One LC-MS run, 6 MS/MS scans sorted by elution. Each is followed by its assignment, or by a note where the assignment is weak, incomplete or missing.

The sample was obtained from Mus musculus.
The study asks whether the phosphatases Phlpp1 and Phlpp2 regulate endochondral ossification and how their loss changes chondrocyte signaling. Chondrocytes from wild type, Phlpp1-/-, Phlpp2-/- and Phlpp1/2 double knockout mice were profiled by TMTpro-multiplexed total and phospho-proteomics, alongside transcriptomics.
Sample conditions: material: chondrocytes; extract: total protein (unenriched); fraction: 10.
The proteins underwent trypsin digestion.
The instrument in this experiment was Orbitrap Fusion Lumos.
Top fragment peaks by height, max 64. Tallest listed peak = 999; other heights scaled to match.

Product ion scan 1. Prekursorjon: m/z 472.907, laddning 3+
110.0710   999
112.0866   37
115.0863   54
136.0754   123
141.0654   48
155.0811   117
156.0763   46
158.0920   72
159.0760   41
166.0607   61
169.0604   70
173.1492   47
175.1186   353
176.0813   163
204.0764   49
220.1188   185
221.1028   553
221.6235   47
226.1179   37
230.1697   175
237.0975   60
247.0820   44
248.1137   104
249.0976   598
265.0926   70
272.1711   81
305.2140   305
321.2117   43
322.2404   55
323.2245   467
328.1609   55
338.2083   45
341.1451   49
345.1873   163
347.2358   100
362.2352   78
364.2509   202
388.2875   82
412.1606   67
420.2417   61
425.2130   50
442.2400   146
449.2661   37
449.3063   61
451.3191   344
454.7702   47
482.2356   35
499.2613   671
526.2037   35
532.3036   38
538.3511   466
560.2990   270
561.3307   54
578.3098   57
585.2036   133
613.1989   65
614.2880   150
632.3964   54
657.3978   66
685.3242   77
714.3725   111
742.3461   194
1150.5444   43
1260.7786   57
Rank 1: [TMTpro]-EGSPGADGPP[Oxidation]GR (likely, 75%); else something unlisted (long shot, 25%)
Fragment matches:
110.0710   999 (?)
112.0866   37 (immonium R-NH3)
115.0863   54 (?)
136.0754   123 (?)
141.0654   48 (?)
155.0811   117 (?)
156.0763   46 (?)
158.0920   72 (y1-NH3)
159.0760   41 (?)
166.0607   61 (?)
169.0604   70 (?)
173.1492   47 (?)
175.1186   353 (y1)
176.0813   163 (?)
204.0764   49 (?)
220.1188   185 (?)
221.1028   553 (?)
221.6235   47 (y4^2)
226.1179   37 (internal PGA)
230.1697   175 (?)
237.0975   60 (?)
247.0820   44 (?)
248.1137   104 (?)
249.0976   598 (?)
265.0926   70 (?)
272.1711   81 (?)
305.2140   305 (cleaved tag)
321.2117   43 (?)
322.2404   55 (?)
323.2245   467 (?)
328.1609   55 (y3-NH3)
338.2083   45 (?)
341.1451   49 (internal PGAD)
345.1873   163 (y3)
347.2358   100 (?)
362.2352   78 (?)
364.2509   202 (?)
388.2875   82 (?)
412.1606   67 (?)
420.2417   61 (?)
425.2130   50 (y4-NH3)
442.2400   146 (y4)
449.2661   37 (?)
449.3063   61 (?)
451.3191   344 (?)
454.7702   47 (?)
482.2356   35 (y5-NH3)
499.2613   671 (y5)
526.2037   35 (?)
532.3036   38 (?)
538.3511   466 (?)
560.2990   270 (b3-H2O)
561.3307   54 (?)
578.3098   57 (b3)
585.2036   133 (?)
613.1989   65 (?)
614.2880   150 (y6)
632.3964   54 (?)
657.3978   66 (?)
685.3242   77 (y7)
714.3725   111 (b5-H2O)
742.3461   194 (y8)
1150.5444   43 (?)
1260.7786   57 (?)

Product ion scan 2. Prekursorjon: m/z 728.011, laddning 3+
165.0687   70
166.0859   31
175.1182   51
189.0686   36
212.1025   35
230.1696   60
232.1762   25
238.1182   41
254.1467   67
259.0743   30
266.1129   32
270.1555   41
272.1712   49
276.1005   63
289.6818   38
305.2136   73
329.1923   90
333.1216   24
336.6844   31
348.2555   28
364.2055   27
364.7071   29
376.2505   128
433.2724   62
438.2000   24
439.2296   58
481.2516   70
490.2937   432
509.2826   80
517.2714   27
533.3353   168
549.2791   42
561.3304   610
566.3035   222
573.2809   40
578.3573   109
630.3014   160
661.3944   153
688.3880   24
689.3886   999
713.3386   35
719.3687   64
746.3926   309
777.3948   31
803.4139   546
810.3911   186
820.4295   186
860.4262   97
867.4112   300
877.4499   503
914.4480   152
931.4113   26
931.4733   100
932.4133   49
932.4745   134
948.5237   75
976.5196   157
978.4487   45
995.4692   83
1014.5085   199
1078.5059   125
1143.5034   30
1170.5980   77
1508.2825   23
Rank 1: [TMTpro]-AGGAQMGVM[Oxidation]QGPM[Oxidation]GPM[Oxidation]GPR (toss-up, 55%); else [TMTpro]-AGGAQMGVM[Oxidation]QGPM[Oxidation]GP[Oxidation]MGPR (long shot, 10%); else [TMTpro]-AGGAQMGVM[Oxidation]QGP[Oxidation]MGPM[Oxidation]GPR (long shot, 10%); else something unlisted (long shot, 25%)
The doubt is over which residue is modified.
Fragment matches for the first candidate:
165.0687   70 (?)
166.0859   31 (?)
175.1182   51 (y1)
189.0686   36 (internal MG)
212.1025   35 (?)
230.1696   60 (?)
232.1762   25 (?)
238.1182   41 (?)
254.1467   67 (?)
259.0743   30 (?)
266.1129   32 (?)
270.1555   41 (?)
272.1712   49 (y2)
276.1005   63 (internal M[Oxidation]Q)
289.6818   38 (?)
305.2136   73 (cleaved tag)
329.1923   90 (y3)
333.1216   24 (internal M[Oxidation]QG)
336.6844   31 (?)
348.2555   28 (a1)
364.2055   27 (?)
364.7071   29 (?)
376.2505   128 (b1)
433.2724   62 (b2)
438.2000   24 (?)
439.2296   58 (?)
481.2516   70 (?)
490.2937   432 (b3)
509.2826   80 (y5-CH4SO)
517.2714   27 (?)
533.3353   168 (a4)
549.2791   42 (?)
561.3304   610 (b4)
566.3035   222 (y6-CH4SO)
573.2809   40 (y5)
578.3573   109 (?)
630.3014   160 (y6)
661.3944   153 (a5)
688.3880   24 (?)
689.3886   999 (b5)
713.3386   35 (y7-CH4SO)
719.3687   64 (?)
746.3926   309 (?)
777.3948   31 (?)
803.4139   546 (?)
810.3911   186 (y8-CH4SO)
820.4295   186 (b6)
860.4262   97 (b7-NH3)
867.4112   300 (y9-CH4SO)
877.4499   503 (b7)
914.4480   152 (?)
931.4113   26 (y9)
931.4733   100 (?)
932.4133   49 (?)
932.4745   134 (?)
948.5237   75 (a8)
976.5196   157 (b8)
978.4487   45 (?)
995.4692   83 (y10-CH4SO)
1014.5085   199 (?)
1078.5059   125 (?)
1143.5034   30 (?)
1170.5980   77 (?)
1508.2825   23 (?)

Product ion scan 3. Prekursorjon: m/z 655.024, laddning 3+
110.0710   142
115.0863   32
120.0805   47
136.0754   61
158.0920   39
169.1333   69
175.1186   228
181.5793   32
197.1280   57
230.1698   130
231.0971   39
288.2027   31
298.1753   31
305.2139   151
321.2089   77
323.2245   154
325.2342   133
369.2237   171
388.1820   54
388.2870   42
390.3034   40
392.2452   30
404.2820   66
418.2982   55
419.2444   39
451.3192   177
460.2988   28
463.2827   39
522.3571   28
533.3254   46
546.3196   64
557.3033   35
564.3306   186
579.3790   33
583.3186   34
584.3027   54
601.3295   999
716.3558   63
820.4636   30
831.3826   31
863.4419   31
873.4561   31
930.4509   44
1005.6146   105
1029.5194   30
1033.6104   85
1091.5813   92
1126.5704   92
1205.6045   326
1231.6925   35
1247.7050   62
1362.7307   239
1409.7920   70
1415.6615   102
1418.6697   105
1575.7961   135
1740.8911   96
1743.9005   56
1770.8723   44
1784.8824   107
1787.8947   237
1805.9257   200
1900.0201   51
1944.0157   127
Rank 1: [TMTpro]-GR[Methyl]GFTPVVDDPVTER (very likely, 85%); else something unlisted (long shot, 15%)
Fragment matches:
110.0710   142 (?)
115.0863   32 (?)
120.0805   47 (immonium F)
136.0754   61 (?)
158.0920   39 (y1-NH3)
169.1333   69 (?)
175.1186   228 (y1)
181.5793   32 (?)
197.1280   57 (?)
230.1698   130 (?)
231.0971   39 (?)
288.2027   31 (?)
298.1753   31 (internal TPV)
305.2139   151 (cleaved tag)
321.2089   77 (?)
323.2245   154 (?)
325.2342   133 (?)
369.2237   171 (?)
388.1820   54 (y3-NH3)
388.2870   42 (?)
390.3034   40 (?)
392.2452   30 (?)
404.2820   66 (?)
418.2982   55 (?)
419.2444   39 (b5^2)
451.3192   177 (?)
460.2988   28 (?)
463.2827   39 (?)
522.3571   28 (?)
533.3254   46 (?)
546.3196   64 (?)
557.3033   35 (?)
564.3306   186 (?)
579.3790   33 (?)
583.3186   34 (y5-H2O)
584.3027   54 (y5-NH3)
601.3295   999 (y5)
716.3558   63 (y6)
820.4636   30 (b5-NH3)
831.3826   31 (y7)
863.4419   31 (?)
873.4561   31 (?)
930.4509   44 (y8)
1005.6146   105 (a7)
1029.5194   30 (y9)
1033.6104   85 (b7)
1091.5813   92 (?)
1126.5704   92 (y10)
1205.6045   326 (?)
1231.6925   35 (?)
1247.7050   62 (b9)
1362.7307   239 (b10)
1409.7920   70 (?)
1415.6615   102 (?)
1418.6697   105 (?)
1575.7961   135 (?)
1740.8911   96 (?)
1743.9005   56 (?)
1770.8723   44 (?)
1784.8824   107 (?)
1787.8947   237 (?)
1805.9257   200 (?)
1900.0201   51 (?)
1944.0157   127 (?)

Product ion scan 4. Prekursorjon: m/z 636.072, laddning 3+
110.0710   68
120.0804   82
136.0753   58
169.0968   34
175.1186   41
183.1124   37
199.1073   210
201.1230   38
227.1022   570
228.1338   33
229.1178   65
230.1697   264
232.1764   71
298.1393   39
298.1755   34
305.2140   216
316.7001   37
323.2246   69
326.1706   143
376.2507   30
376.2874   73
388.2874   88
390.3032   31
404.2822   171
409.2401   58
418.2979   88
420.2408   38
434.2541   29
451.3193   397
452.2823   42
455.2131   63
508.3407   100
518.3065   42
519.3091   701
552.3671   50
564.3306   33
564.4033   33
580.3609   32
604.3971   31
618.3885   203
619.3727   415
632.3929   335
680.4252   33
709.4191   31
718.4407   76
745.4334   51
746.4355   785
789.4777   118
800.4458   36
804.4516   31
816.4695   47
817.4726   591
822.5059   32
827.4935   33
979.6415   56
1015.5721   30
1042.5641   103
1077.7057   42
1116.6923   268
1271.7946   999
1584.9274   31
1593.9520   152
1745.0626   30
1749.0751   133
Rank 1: [TMTpro]-LK[TMTpro]EVFQTK[TMTpro] picked at isotope +1 (very likely, 90%)
Fragment matches:
110.0710   68 (?)
120.0804   82 (immonium F)
136.0753   58 (?)
169.0968   34 (?)
175.1186   41 (?)
183.1124   37 (?)
199.1073   210 (?)
201.1230   38 (?)
227.1022   570 (?)
228.1338   33 (?)
229.1178   65 (?)
230.1697   264 (?)
232.1764   71 (?)
298.1393   39 (?)
298.1755   34 (?)
305.2140   216 (cleaved tag)
316.7001   37 (?)
323.2246   69 (?)
326.1706   143 (?)
376.2507   30 (?)
376.2874   73 (?)
388.2874   88 (?)
390.3032   31 (a1)
404.2822   171 (?)
409.2401   58 (?)
418.2979   88 (b1)
420.2408   38 (?)
434.2541   29 (?)
451.3193   397 (y1)
452.2823   42 (?)
455.2131   63 (?)
508.3407   100 (?)
518.3065   42 (?)
519.3091   701 (?)
552.3671   50 (y2)
564.3306   33 (?)
564.4033   33 (?)
580.3609   32 (?)
604.3971   31 (?)
618.3885   203 (?)
619.3727   415 (?)
632.3929   335 (?)
680.4252   33 (y3)
709.4191   31 (?)
718.4407   76 (?)
745.4334   51 (?)
746.4355   785 (?)
789.4777   118 (?)
800.4458   36 (?)
804.4516   31 (?)
816.4695   47 (?)
817.4726   591 (?)
822.5059   32 (?)
827.4935   33 (y4)
979.6415   56 (b3)
1015.5721   30 (?)
1042.5641   103 (?)
1077.7057   42 (?)
1116.6923   268 (?)
1271.7946   999 (?)
1584.9274   31 (?)
1593.9520   152 (?)
1745.0626   30 (?)
1749.0751   133 (?)

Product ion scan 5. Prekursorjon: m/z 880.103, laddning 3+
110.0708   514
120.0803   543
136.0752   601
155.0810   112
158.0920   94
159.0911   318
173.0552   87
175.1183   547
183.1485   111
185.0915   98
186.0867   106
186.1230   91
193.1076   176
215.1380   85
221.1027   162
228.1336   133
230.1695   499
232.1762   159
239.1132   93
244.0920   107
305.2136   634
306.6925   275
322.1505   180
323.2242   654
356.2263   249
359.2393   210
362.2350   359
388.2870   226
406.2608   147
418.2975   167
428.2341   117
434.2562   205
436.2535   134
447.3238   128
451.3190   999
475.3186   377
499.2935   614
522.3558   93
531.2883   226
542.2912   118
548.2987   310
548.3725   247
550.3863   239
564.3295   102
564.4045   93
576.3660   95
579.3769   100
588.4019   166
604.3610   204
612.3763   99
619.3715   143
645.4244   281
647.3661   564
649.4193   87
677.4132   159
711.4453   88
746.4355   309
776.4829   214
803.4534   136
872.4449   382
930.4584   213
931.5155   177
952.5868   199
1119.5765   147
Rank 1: [TMTpro]-ENVVGQMGWSDSLGLNN[Deamidated]GDLAR picked at isotope +1 (very likely, 85%); else something unlisted (long shot, 15%)
Fragment matches:
110.0708   514 (?)
120.0803   543 (?)
136.0752   601 (?)
155.0810   112 (?)
158.0920   94 (y1-NH3)
159.0911   318 (immonium W)
173.0552   87 (?)
175.1183   547 (y1)
183.1485   111 (?)
185.0915   98 (?)
186.0867   106 (?)
186.1230   91 (?)
193.1076   176 (?)
215.1380   85 (?)
221.1027   162 (?)
228.1336   133 (?)
230.1695   499 (?)
232.1762   159 (?)
239.1132   93 (?)
244.0920   107 (?)
305.2136   634 (cleaved tag)
306.6925   275 (?)
322.1505   180 (?)
323.2242   654 (?)
356.2263   249 (?)
359.2393   210 (y3)
362.2350   359 (?)
388.2870   226 (?)
406.2608   147 (a1)
418.2975   167 (?)
428.2341   117 (?)
434.2562   205 (b1)
436.2535   134 (?)
447.3238   128 (?)
451.3190   999 (?)
475.3186   377 (?)
499.2935   614 (?)
522.3558   93 (?)
531.2883   226 (y5)
542.2912   118 (?)
548.2987   310 (b2)
548.3725   247 (?)
550.3863   239 (?)
564.3295   102 (?)
564.4045   93 (?)
576.3660   95 (?)
579.3769   100 (?)
588.4019   166 (?)
604.3610   204 (?)
612.3763   99 (?)
619.3715   143 (a3)
645.4244   281 (?)
647.3661   564 (b3)
649.4193   87 (?)
677.4132   159 (?)
711.4453   88 (?)
746.4355   309 (b4)
776.4829   214 (?)
803.4534   136 (b5)
872.4449   382 (?)
930.4584   213 (y9)
931.5155   177 (b6)
952.5868   199 (?)
1119.5765   147 (b8)

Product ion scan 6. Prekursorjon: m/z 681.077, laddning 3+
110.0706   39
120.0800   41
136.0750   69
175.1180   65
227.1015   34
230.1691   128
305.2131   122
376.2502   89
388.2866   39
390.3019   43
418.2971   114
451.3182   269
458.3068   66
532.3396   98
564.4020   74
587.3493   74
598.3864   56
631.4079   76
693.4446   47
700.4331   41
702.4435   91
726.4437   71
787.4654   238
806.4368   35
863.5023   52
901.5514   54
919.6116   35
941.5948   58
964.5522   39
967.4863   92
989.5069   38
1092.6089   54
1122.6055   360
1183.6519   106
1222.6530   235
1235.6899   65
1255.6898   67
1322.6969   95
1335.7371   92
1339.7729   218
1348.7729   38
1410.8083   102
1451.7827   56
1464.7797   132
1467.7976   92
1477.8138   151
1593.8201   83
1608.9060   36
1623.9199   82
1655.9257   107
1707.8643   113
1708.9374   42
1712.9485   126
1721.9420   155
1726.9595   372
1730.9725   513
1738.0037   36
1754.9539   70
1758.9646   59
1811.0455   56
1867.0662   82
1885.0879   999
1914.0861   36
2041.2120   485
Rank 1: [TMTpro]-LNVAPVSDIIEIK[TMTpro], carrying a sodium ion in place of a proton (+21.982 Da) at an undetermined site (very likely, 90%)
Fragment matches:
110.0706   39 (?)
120.0800   41 (?)
136.0750   69 (?)
175.1180   65 (?)
227.1015   34 (?)
230.1691   128 (?)
305.2131   122 (cleaved tag)
376.2502   89 (?)
388.2866   39 (?)
390.3019   43 (a1)
418.2971   114 (b1)
451.3182   269 (y1)
458.3068   66 (?)
532.3396   98 (b2)
564.4020   74 (y2)
587.3493   74 (?)
598.3864   56 (?)
631.4079   76 (b3)
693.4446   47 (y3)
700.4331   41 (?)
702.4435   91 (b4)
726.4437   71 (?)
787.4654   238 (?)
806.4368   35 (?)
863.5023   52 (?)
901.5514   54 (?)
919.6116   35 (y5)
941.5948   58 (?)
964.5522   39 (?)
967.4863   92 (?)
989.5069   38 (?)
1092.6089   54 (?)
1122.6055   360 (b8)
1183.6519   106 (?)
1222.6530   235 (?)
1235.6899   65 (b9)
1255.6898   67 (?)
1322.6969   95 (?)
1335.7371   92 (?)
1339.7729   218 (y9)
1348.7729   38 (b10)
1410.8083   102 (y10)
1451.7827   56 (?)
1464.7797   132 (?)
1467.7976   92 (?)
1477.8138   151 (b11)
1593.8201   83 (?)
1608.9060   36 (?)
1623.9199   82 (y12)
1655.9257   107 (?)
1707.8643   113 (?)
1708.9374   42 (?)
1712.9485   126 (?)
1721.9420   155 (?)
1726.9595   372 (?)
1730.9725   513 (?)
1738.0037   36 (?)
1754.9539   70 (?)
1758.9646   59 (?)
1811.0455   56 (?)
1867.0662   82 (?)
1885.0879   999 (?)
1914.0861   36 (?)
2041.2120   485 (parent)